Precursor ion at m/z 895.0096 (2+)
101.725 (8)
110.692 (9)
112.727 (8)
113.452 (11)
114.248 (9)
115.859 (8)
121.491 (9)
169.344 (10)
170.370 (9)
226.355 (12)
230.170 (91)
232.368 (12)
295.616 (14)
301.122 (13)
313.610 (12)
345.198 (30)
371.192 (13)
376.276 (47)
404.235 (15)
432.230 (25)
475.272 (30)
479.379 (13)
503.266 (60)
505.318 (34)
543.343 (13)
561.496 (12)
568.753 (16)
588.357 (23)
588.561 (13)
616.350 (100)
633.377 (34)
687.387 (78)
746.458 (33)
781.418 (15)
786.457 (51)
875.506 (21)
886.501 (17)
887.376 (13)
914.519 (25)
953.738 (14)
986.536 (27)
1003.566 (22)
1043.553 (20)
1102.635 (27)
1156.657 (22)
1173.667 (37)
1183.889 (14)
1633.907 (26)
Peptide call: [TMT6plex]-DSALAVQELQEK[TMT6plex]
Probability correct: 99%
Modifications: a TMT 6/10/11-plex tag on the N-terminus and a TMT 6/10/11-plex tag on K12 | Formula: C72[13C]8H135N17[15N]2O26 | Explained intensity: 73% | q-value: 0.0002 | Neutral mass: 1788.005 Da
Explained peaks: 230.170 (whole tag), 345.198 (b1+), 371.192 (internal QEL), 376.276 (y1+), 404.235 (a2+), 432.230 (b2+), 475.272 (a3+), 503.266 (b3+), 505.318 (y2+), 588.357 (a4+), 616.350 (b4+), 633.377 (y3+), 687.387 (b5+), 746.458 (y4+), 786.457 (b6+), 875.506 (y5+), 886.501 (parent-NH3++), 914.519 (b7+), 986.536 (y6-NH3+), 1003.566 (y6+), 1043.553 (b8+), 1102.635 (y7+), 1173.667 (y8+)

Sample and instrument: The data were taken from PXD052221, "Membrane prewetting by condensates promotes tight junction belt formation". Material from Canis lupus familiaris was analysed. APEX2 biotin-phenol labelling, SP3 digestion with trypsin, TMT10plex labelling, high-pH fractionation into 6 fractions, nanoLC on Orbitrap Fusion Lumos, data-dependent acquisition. Sample conditions: strain: MDCK-II. Protein cleavage by trypsin. Measured on Orbitrap Fusion Lumos.